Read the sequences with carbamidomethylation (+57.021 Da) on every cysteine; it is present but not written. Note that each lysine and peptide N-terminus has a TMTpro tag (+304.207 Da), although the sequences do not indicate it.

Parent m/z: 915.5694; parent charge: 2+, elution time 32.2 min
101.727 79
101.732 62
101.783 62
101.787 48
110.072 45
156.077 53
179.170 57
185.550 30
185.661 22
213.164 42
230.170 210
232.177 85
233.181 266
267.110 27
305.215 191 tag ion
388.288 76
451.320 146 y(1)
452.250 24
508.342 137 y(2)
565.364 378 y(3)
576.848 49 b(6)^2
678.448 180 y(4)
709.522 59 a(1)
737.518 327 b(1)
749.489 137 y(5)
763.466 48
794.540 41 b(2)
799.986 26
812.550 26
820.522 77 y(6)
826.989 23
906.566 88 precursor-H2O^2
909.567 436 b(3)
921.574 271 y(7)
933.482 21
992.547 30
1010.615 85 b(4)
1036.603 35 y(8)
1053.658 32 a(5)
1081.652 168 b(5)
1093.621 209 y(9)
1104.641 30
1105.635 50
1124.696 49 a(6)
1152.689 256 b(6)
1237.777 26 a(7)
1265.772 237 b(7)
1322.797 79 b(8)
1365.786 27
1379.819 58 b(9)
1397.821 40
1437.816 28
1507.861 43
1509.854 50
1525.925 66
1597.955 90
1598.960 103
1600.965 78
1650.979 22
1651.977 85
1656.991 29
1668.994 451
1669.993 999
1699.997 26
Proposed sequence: KGDTAALGGK
Confidence: high, 99%
Modifications: only the fixed ones | Formula: C62[13C]21H143N15[15N]6O23 | Precursor mass error: +2.7 ppm | Backbone bonds with an ion: 9 of 9 | Taxon: Homo sapiens | Precursor neutral mass: 1829.124 Da | Residues the ladder does not order: none

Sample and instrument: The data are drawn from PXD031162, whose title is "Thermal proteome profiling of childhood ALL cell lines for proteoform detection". Source organism: Homo sapiens. Experimental condition: material: cells; health: childhood B cell precursor acute lymphoblastic leukemia; extract: soluble protein after heat treatment; fraction: 55. Proteolysis was carried out with trypsin. Instrument = Q Exactive HF; fragmentation = HCD.